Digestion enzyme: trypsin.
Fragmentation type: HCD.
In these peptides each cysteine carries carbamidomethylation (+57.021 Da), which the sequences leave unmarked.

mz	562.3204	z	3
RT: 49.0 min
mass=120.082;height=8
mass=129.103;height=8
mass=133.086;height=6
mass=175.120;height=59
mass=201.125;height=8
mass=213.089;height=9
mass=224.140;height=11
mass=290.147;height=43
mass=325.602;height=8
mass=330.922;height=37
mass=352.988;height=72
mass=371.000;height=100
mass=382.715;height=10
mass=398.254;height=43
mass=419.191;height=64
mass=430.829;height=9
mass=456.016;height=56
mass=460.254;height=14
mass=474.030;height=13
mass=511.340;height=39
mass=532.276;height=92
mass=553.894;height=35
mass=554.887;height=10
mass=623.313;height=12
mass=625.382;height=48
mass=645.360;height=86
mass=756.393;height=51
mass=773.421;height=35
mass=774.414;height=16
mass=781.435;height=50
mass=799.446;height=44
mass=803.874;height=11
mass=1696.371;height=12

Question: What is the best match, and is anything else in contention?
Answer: RLGALNSSLQLLEDR - firm, 99%

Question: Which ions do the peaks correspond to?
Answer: {"175.120": "y1", "201.125": "internal SL", "290.147": "y2", "398.254": "b4", "419.191": "y3", "511.340": "b5", "532.276": "y4", "625.382": "b6", "645.360": "y5", "756.393": "y6-NH3", "773.421": "y6", "781.435": "b8-H2O", "799.446": "b8"}

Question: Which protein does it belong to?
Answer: EMILIN-1 (EMILIN1, Q9Y6C2), residues 789 to 803.

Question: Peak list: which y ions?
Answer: y1, y2, y3, y4, y5 and y6.

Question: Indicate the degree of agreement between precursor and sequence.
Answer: We calculate m/z 562.3162, so the error is +7.5 ppm.

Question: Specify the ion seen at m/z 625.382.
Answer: The annotation at m/z 625.382 is b6, which stands for the first 6 residues (RLGALN), charge 1+.